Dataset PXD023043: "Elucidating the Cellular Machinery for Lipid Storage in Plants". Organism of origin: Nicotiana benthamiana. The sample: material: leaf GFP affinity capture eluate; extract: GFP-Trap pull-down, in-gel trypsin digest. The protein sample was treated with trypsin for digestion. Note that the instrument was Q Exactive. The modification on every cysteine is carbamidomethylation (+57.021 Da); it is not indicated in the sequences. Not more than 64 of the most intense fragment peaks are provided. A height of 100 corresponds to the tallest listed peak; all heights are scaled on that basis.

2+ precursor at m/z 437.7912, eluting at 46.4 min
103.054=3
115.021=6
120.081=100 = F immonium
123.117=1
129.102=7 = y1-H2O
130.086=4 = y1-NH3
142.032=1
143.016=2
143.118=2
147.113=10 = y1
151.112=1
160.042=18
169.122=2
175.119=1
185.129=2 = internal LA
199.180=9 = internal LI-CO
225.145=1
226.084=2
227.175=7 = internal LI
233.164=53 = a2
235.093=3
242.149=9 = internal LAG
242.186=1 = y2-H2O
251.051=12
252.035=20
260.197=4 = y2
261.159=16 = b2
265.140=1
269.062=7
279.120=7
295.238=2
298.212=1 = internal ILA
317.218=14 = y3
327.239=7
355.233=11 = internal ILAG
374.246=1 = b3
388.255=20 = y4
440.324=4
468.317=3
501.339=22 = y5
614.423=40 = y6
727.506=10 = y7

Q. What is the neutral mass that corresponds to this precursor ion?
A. The neutral mass is 873.568 Da, from (m/z − 1.00728) × 2.

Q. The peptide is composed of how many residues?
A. The peptide is 8 residues long.

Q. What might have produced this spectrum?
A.
1) FLILAGLK	almost certain

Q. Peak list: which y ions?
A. y1, y2, y3, y4, y5, y6 and y7.

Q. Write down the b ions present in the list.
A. b2 and b3.

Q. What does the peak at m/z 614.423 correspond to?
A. m/z 614.423 is due to y6, that is, the last 6 residues (ILAGLK), charge 1+.